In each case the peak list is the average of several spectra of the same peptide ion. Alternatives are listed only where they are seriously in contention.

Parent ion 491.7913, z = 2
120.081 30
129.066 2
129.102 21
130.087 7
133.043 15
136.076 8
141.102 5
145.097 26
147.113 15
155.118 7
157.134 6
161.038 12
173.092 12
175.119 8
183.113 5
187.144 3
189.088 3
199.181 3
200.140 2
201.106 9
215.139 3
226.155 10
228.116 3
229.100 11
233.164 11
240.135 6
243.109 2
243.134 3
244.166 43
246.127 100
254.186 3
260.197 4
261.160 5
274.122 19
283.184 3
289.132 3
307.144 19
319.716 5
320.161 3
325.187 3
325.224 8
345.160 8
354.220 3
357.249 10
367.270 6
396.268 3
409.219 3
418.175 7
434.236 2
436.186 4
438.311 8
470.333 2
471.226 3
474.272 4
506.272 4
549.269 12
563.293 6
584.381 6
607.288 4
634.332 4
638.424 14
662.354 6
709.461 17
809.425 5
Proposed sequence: C(cam)IAPAILPK
Probability correct: 0.99
Modified residues: carbamidomethylation on C1
Matched intensity: 48%
Identified fragments: 129.102 y1-H2O; 130.087 y1-NH3; 133.043 a1; 147.113 y1; 226.155 y2-H2O; 240.135 internal APA; 244.166 y2; 246.127 a2; 274.122 b2; 319.716 y6²⁺; 345.160 b3; 357.249 y3; 470.333 y4; 638.424 y6; 709.461 y7

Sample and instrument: Organism of origin: Escherichia coli. Peptide fragmentation: HCD.